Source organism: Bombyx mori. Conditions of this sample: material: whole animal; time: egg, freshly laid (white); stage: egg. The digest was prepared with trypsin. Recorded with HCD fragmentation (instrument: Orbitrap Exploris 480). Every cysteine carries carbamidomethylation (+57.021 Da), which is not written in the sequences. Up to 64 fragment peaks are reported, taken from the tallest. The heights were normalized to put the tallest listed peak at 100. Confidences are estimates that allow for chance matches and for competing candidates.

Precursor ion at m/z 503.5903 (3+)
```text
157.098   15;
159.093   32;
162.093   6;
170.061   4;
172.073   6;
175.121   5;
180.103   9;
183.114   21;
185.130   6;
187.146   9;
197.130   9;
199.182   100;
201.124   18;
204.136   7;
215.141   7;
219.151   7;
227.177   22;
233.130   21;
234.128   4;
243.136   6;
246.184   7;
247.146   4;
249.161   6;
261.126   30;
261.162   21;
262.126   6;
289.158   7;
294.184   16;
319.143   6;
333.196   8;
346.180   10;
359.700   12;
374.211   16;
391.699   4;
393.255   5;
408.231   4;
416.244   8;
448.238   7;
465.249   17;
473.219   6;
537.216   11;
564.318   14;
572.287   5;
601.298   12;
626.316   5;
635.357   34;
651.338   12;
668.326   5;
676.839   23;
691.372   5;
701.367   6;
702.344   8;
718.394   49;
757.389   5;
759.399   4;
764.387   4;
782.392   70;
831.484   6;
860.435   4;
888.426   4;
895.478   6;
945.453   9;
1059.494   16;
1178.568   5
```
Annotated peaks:
157.098: b(2)+
159.093: imm W
233.130: y(4)++
294.184: y(2)+
408.231: y(3)+
465.249: y(4)+
626.316: y(10)++
651.338: y(5)+
668.326: y(11)-NH3++
676.839: y(11)++
757.389: b(7)+
Call: GVTLRDDTWGNFK
Confidence in the match: 99%
Formula: C67H101N19O21; Calculated mass: 1507.7419 Da; Share of listed intensity explained: 18%; Cleavages seen: 7 of 12